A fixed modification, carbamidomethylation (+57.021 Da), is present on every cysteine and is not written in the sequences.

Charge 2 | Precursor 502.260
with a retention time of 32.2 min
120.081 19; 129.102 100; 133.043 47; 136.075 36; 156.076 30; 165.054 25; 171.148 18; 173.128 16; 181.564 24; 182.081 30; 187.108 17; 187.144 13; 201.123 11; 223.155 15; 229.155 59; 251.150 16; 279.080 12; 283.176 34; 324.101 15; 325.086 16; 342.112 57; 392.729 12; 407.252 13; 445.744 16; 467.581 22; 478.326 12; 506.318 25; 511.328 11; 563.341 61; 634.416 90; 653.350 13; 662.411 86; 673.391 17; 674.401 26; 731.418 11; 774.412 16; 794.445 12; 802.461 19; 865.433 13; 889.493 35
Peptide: RHLVGVCY, 99%
PTMs: only the fixed ones | Chemical formula: C44H70N14O11S | Theoretical neutral mass: 1002.5069 Da | Bond coverage: 5 of 7 | Source protein: Cytochrome c1, heme protein, mitochondrial (CYC1, P08574) | Residues: 133-140 | Order not fixed by the main ion series: R1-L3
Identified fragments: a(6)+ (634.416), b(6)+ (662.411), b(5)+ (563.341), y(2)+ (342.112), immonium C(cam) (133.043), immonium Y (136.075), y(1)+ (182.081), b(4)+ (506.318), y(2)-H2O+ (324.101), b(3)+ (407.252), a(4)+ (478.326)

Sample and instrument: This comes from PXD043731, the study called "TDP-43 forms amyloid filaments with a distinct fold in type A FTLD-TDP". Taxonomy: Homo sapiens. The study determines cryo-EM structures of assembled TDP-43 filaments from prefrontal cortex of individuals with type A FTLD-TDP. Mass spectrometry of the sarkosyl-insoluble, pronase-treated filament fraction was used to identify post-translational modifications of assembled TDP-43. The two runs are STAGE-tip fractions of chymotryptic digests; there is no control group. Proteolysis was carried out with chymotrypsin. Instrument: Orbitrap Eclipse; fragmentation: HCD.